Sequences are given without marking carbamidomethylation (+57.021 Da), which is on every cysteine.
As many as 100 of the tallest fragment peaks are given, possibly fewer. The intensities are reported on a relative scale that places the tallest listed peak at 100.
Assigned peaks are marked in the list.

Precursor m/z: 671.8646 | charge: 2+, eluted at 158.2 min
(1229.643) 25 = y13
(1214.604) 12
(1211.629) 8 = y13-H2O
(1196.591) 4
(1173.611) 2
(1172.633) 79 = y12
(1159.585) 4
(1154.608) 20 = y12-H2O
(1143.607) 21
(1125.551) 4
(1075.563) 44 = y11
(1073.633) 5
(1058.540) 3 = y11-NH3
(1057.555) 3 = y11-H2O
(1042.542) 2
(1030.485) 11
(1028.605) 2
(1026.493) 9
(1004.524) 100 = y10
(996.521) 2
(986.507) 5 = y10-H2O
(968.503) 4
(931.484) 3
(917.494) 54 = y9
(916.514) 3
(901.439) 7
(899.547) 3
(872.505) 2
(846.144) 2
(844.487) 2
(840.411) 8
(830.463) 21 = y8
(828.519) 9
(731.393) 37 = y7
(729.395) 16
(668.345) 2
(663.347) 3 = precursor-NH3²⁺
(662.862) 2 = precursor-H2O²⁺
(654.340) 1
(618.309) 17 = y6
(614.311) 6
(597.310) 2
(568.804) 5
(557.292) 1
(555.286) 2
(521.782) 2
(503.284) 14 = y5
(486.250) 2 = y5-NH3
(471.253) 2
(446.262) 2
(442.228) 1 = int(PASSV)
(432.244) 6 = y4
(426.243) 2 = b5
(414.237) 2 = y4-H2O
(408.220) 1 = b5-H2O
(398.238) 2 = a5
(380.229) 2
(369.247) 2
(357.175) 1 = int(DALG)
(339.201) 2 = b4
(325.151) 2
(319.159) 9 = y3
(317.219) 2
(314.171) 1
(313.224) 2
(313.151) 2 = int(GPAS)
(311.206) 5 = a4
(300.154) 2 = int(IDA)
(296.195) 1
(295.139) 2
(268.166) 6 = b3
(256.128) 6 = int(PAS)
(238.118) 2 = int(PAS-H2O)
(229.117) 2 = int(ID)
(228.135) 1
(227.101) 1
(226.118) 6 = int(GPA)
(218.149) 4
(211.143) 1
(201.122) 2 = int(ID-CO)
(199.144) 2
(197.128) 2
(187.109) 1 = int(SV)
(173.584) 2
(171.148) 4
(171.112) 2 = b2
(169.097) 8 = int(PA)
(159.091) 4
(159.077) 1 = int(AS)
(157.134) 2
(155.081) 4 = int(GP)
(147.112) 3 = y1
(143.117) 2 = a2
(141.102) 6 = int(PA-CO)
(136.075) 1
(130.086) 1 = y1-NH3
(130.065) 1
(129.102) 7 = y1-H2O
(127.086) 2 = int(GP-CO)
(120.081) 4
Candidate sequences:
1. LGPASSVIDALGDK | firm, 99%
Formula: C58H99N15O21 | Calculated mass: 1341.7140 Da | Cleavages seen: 12 of 13 | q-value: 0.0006 | Observed mass: 1341.715 Da | Order not fixed by the main ion series: G12-D13

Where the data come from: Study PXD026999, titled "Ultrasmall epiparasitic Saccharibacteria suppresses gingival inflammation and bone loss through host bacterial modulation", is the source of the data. Origin (species): Schaalia odontolytica. Sample conditions: material: cell wall; medium: brain heart infusion (BHI) broth; time: 24 h growth; extract: mutanolysin-released cell wall proteins. Proteins were digested with trypsin. Data were collected on Orbitrap Fusion.